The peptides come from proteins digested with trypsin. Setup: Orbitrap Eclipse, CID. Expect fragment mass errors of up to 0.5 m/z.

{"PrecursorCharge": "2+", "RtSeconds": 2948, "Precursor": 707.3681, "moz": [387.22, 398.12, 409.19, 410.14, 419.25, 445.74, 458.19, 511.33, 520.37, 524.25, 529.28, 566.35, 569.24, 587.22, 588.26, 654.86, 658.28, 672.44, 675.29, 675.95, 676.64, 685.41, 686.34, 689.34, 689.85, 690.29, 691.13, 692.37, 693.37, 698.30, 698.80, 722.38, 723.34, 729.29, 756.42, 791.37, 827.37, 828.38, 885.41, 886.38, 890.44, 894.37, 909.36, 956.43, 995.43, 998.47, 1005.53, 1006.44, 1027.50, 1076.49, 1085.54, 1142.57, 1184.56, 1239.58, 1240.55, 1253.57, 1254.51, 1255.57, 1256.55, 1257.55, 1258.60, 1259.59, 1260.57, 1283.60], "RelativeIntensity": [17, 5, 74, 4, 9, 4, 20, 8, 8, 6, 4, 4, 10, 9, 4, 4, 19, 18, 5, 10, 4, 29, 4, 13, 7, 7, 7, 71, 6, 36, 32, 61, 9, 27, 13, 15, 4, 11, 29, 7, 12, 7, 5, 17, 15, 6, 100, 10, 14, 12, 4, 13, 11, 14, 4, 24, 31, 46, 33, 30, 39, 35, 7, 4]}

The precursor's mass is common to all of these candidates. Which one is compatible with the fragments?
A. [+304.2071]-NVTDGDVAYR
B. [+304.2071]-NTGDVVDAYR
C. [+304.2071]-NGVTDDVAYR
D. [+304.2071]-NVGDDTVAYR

Final answer: B, [+304.2071]-NTGDVVDAYR. Ion matches (b and y): 8 for A, 13 for B, 8 for C and 7 for D.

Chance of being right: 0.99
Marked peaks: 409.19 is y3 | 524.25 is y4 | 722.38 is y6 | 894.37 is y8 | 995.43 is y9 | 419.25 is b1 | 520.37 is b2 | 692.37 is b4 | 791.37 is b5 | 890.44 is b6 | 1005.53 is b7 | 1076.49 is b8 | 1239.58 is b9 | 675.29 is b4-NH3 | 698.30 is precursor-H2O^2+ | 410.14 is y3 isotope | 693.37 is b4 isotope | 723.34 is y6 isotope | 1006.44 is b7 isotope | 1240.55 is b9 isotope